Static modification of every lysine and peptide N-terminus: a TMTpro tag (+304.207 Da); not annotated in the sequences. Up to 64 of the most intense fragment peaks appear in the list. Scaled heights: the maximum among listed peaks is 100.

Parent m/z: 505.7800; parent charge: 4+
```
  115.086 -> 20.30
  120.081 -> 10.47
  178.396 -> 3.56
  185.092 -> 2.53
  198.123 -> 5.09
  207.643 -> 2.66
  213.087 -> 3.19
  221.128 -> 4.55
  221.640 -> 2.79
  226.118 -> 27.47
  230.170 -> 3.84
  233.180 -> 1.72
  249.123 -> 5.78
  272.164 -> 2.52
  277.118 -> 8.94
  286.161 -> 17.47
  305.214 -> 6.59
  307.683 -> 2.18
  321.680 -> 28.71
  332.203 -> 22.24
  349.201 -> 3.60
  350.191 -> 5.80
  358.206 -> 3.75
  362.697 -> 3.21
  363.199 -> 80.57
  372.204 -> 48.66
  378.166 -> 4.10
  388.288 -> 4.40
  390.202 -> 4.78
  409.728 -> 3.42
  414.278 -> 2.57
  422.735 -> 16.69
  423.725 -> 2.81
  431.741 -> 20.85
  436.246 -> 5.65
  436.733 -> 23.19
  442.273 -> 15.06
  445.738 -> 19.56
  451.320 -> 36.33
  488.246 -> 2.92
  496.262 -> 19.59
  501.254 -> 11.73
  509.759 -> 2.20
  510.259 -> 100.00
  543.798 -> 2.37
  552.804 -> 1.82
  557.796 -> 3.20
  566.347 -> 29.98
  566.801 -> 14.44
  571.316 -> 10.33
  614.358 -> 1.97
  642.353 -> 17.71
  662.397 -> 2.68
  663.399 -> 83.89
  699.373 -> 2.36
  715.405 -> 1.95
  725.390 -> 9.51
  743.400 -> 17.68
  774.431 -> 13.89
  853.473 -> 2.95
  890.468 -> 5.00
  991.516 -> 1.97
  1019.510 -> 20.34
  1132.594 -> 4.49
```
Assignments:
| m/z | ion |
|---|---|
| 120.081 | imm(F) |
| 185.092 | int(PD-CO) |
| 198.123 | int(PQ-CO) |
| 213.087 | int(PD) |
| 221.128 | int(TF-CO) |
| 221.640 | b1++ |
| 226.118 | int(PQ) |
| 249.123 | int(TF) |
| 277.118 | int(FE) |
| 286.161 | b2++ |
| 305.214 | cleaved tag |
| 321.680 | b3++ |
| 332.203 | y3++ |
| 363.199 | b4-H2O++ |
| 372.204 | b4++ |
| 378.166 | int(TFE) |
| 390.202 | int(FEL) |
| 414.278 | a1 |
| 436.246 | y5-NH3++ |
| 436.733 | b5-H2O++ |
| 442.273 | b1 |
| 445.738 | b5++ |
| 451.320 | y1 |
| 501.254 | b6-H2O++ |
| 510.259 | b6++ |
| 557.796 | b7-H2O++ |
| 566.347 | y2 |
| 566.801 | b7++ |
| 571.316 | b2 |
| 614.358 | a3 |
| 642.353 | b3 |
| 663.399 | y3 |
| 715.405 | a4 |
| 743.400 | b4 |
| 774.431 | y4-NH3 |
| 890.468 | b5 |
| 991.516 | a6 |
| 1019.510 | b6 |
| 1132.594 | b7 |
Suggested sequence: HEATFELPQPDK, high, 99%
Modifications: only the fixed ones
Molecular formula: C79[13C]14H144N18[15N]4O27
Theoretical neutral mass: 2019.0922 Da
Mass error: -0.7 ppm
Taxon: Saccharomyces cerevisiae
Order taken from the database: P8-Q9

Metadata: Source organism: Saccharomyces cerevisiae. The study profiles proteome and phosphoproteome changes during S-phase progression and mitotic arrest in budding yeast. Triplicate cultures were synchronized in G1 with alpha factor and released into fresh medium (harvested at 30 and 40 min, early and late S-phase) or into nocodazole (harvested at 90 min, mitotic arrest). Samples were multiplexed with TMT isobaric tags. Recorded for this sample: strain: W303; material: cells; genotype: wild type; medium: YEPD (yeast extract, peptone, glucose); method: TMT isobaric labelling. The protease used was trypsin. The experiment used HCD for fragmentation.